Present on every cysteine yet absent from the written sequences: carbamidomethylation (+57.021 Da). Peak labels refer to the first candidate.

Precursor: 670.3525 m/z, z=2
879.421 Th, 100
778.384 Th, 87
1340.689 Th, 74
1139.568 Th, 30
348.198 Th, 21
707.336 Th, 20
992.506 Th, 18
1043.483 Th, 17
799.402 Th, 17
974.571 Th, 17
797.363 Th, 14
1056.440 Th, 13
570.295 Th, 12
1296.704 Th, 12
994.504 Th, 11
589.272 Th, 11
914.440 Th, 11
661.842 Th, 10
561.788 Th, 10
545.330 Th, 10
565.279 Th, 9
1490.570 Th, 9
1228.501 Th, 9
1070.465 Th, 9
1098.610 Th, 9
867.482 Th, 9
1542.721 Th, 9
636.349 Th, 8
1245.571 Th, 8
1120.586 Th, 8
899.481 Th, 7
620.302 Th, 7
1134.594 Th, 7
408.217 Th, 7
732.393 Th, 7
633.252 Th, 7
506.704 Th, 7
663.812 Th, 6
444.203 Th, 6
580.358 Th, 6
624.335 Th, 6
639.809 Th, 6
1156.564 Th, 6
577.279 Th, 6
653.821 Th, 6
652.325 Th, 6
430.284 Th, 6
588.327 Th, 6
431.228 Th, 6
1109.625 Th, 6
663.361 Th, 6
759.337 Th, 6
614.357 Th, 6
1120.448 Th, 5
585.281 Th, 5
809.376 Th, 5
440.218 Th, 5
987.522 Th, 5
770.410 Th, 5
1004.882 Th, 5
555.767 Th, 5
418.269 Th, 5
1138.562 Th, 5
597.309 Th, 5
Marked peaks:
620.30	y6
707.34	y7
778.38	y8
879.42	y9
440.22	y9^2
992.51	y10
1139.57	y11
570.30	y11^2
348.20	b3
561.79	y11-NH3^2
661.84	p-NH3^2
Matches: {"SIFLTASADGTTR": 0.99}
Mods: none | Calculated mass: 1338.6779 Da | Error: +9.3 ppm | Bond coverage: 6 of 12

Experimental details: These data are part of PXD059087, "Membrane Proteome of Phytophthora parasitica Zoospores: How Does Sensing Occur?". Species of origin: Phytophthora nicotianae. The sample: material: zoospore flagella membrane fraction; time: zoospore stage; medium: V8 liquid medium, then 2% water agar for 7 days, zoospores released in water; extract: membrane-enriched (Mem-PER), SDS-PAGE gel band in-gel tryptic digest. The peptides result from digestion with trypsin. The instrument used was timsTOF Pro.